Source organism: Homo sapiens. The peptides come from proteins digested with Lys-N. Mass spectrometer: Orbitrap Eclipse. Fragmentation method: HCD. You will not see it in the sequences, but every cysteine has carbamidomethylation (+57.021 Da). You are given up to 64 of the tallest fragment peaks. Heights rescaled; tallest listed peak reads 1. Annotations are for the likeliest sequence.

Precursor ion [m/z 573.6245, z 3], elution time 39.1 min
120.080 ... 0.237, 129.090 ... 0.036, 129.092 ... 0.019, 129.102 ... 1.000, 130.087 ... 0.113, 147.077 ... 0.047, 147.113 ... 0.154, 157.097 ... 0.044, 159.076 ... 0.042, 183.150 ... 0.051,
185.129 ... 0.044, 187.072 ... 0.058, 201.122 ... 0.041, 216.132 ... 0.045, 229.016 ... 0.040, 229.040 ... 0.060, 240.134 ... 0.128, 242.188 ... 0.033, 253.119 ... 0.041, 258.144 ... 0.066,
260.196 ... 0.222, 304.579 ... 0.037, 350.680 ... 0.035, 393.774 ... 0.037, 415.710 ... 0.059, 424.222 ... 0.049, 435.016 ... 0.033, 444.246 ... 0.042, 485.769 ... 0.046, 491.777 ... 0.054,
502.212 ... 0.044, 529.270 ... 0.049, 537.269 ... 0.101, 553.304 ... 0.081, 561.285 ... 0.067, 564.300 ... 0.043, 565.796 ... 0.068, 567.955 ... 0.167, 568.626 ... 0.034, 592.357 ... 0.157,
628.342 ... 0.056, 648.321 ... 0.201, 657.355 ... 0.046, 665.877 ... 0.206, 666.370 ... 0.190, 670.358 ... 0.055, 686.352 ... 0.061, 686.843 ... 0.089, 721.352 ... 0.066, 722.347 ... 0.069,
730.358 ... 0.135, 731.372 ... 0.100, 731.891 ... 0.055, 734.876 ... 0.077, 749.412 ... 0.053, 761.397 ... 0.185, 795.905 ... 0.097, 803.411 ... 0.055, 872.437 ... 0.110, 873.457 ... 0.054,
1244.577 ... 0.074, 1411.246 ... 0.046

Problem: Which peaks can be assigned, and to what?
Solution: 129.102 is y1-H2O, 260.196 is y2, 648.321 is y6, 761.397 is y7, 567.955 is p-NH3³⁺, 147.113 is y1, 730.358 is b12²⁺, 240.134 is b2-H2O, 130.087 is y1-NH3, 872.437 is y8-NH3, 537.269 is y9-H2O²⁺, 731.372 is y12²⁺, 795.905 is y13²⁺, 561.285 is y5, 258.144 is b2, 721.352 is b12-H2O²⁺, 415.710 is b6²⁺, 628.342 is b5, 242.188 is y2-H2O

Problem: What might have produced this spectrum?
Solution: KEKNQW[Oxidation]QLSADDLK (fairly high)

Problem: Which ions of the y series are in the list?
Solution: y1, y2, y5, y6, y7, y12 and y13.

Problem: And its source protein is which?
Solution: 2',3'-cyclic-nucleotide 3'-phosphodiesterase (CNP, P09543), residues 162 to 175.